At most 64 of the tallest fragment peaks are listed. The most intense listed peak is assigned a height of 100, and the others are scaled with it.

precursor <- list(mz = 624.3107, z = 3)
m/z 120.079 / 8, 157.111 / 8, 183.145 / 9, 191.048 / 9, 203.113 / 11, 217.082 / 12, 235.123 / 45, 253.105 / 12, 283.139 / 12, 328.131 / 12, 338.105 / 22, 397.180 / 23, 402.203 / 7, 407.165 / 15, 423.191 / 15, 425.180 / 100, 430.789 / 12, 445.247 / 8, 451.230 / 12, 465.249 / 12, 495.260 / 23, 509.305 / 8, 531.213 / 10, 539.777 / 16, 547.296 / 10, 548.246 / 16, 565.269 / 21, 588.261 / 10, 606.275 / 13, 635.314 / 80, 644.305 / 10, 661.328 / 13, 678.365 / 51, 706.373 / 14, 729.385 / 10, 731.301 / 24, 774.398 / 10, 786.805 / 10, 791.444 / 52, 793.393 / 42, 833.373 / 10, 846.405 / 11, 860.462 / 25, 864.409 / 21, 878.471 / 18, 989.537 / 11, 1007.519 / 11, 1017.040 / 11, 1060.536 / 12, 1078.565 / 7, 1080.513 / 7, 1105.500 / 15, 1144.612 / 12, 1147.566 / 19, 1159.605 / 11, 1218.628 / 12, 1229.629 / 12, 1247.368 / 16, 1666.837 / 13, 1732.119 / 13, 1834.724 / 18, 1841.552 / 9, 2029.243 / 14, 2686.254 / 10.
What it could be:
- NPANPAILSEASAPIPHDG: fairly confident
Error: -6.3 ppm
Share of listed intensity explained: 54%
Backbone bonds with an ion: 11 of 18
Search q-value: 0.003
Protein match: Syntenin-1 (SDCBP, O00560)
Residues: 25-43
Measured neutral mass: 1869.910 Da
Assigned peaks: 328.13 y_3, 425.18 y_4, 635.31 y_6, 793.39 y_8, 864.41 y_9, 1080.51 y_11, 283.14 b_3, 397.18 b_4, 565.27 b_6, 678.37 b_7, 791.44 b_8, 878.47 b_9, 1007.52 b_10, 1078.57 b_11, 407.17 y_4-H2O, 846.41 y_9-H2O, 548.25 b_6-NH3, 661.33 b_7-NH3, 860.46 b_9-H2O, 1060.54 b_11-H2O, 1147.57 b_12-H2O, 1218.63 b_13-H2O, 217.08 internal SE, 451.23 internal PANPA

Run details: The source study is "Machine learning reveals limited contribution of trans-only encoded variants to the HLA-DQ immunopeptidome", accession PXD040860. The sample was prepared from Homo sapiens. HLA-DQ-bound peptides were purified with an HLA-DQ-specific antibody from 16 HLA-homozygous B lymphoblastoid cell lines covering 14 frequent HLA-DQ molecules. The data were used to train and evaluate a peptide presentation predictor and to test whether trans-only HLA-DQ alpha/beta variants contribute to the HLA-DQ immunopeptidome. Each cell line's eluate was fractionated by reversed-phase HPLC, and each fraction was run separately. Peptides analyzed as is, no protease digest. Spectrometer: TripleTOF 5600.